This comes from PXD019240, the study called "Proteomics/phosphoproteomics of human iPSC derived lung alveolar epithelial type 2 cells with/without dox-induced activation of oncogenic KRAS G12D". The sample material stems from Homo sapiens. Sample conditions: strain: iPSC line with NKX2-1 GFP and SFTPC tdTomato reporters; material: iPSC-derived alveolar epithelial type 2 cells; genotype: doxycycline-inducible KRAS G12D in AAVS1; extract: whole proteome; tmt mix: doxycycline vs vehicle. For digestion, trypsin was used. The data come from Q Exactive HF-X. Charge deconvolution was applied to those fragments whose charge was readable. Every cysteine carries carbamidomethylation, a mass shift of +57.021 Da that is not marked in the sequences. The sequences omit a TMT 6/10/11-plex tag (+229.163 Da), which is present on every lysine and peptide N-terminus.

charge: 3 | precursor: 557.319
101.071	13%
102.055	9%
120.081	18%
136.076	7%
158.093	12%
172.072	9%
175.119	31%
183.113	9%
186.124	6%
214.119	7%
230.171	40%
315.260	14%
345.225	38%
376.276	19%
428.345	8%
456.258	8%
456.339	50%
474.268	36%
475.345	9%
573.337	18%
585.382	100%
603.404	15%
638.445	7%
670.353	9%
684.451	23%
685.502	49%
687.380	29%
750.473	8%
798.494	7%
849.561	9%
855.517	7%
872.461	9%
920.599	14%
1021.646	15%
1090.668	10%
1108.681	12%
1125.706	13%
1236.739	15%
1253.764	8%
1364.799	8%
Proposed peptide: LIEVNGQNVEGLR (prob. 0.99)
Mods: only the fixed ones
Chemical formula: C69[13C]4H125N20[15N]O23
Calculated mass: 1668.9362 Da
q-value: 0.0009
Taxon: Homo sapiens
Observed mass: 1668.935 Da
Order not fixed by the main ion series: L1-I2, G11-L12
Peaks accounted for: {"Q immonium": 101.071, "E immonium": 102.055, "y1-17": 158.093, "NG internal": 172.072, "y1": 175.119, "VN-28 internal": 186.124, "VN internal": 214.119, "intact tag": 230.171, "a1": 315.260, "y3": 345.225, "a2": 428.345, "y4-18": 456.258, "b2": 456.339, "y4": 474.268, "y5": 573.337, "b3": 585.382, "y6-17": 670.353, "b4": 684.451, "y6": 687.380, "b5": 798.494, "b6": 855.517, "y8": 872.461}